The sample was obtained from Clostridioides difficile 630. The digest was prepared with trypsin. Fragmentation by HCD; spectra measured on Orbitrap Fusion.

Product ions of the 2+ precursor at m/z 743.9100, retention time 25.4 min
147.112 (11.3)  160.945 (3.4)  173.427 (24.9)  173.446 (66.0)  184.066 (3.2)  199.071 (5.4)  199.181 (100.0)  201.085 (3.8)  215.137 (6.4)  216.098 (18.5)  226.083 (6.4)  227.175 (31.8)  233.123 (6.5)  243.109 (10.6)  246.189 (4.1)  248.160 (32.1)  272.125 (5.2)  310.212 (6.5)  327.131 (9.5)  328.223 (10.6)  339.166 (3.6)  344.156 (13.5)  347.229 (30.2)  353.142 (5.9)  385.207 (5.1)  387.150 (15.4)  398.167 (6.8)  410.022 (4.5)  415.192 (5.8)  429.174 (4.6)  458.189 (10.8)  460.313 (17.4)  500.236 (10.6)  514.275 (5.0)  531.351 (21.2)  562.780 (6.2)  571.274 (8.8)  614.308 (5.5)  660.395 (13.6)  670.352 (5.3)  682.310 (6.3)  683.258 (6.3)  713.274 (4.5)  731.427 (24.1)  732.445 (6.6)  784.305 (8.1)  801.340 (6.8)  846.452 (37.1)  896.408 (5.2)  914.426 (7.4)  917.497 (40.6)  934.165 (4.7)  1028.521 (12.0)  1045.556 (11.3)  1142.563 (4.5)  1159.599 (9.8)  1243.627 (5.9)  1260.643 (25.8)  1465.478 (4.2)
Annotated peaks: 147.112 (y1), 248.160 (y2), 347.229 (y3), 460.313 (y4), 531.351 (y5), 660.395 (y6), 731.427 (y7), 846.452 (y8), 917.497 (y9), 1045.556 (y10), 1159.599 (y11), 1260.643 (y12), 227.175 (b2), 328.223 (b3), 1028.521 (y10-NH3), 514.275 (y10-H2O++), 1142.563 (y11-NH3), 1243.627 (y12-NH3), 310.212 (b3-H2O), 199.181 (a2), 201.085 (internal AE), 215.137 (internal IT), 216.098 (internal TN), 243.109 (internal NQ), 272.125 (internal AEA), 344.156 (internal TNQ), 385.207 (internal AEAI), 387.150 (internal ADAE), 415.192 (internal TNQA), 429.174 (internal NQAD)
ID: IITNQADAEAIVTK
Reliability: almost certain
Molecular formula: C64H111N17O23 | Calculated monoisotopic mass: 1485.8039 Da | Mass error: +1.1 ppm | Explained intensity: 68% | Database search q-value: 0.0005 | Protein: Precursor of the S-layer proteins (slpA, Q183M8) | Measured neutral mass: 1485.805 Da | Order not fixed by the main ion series: none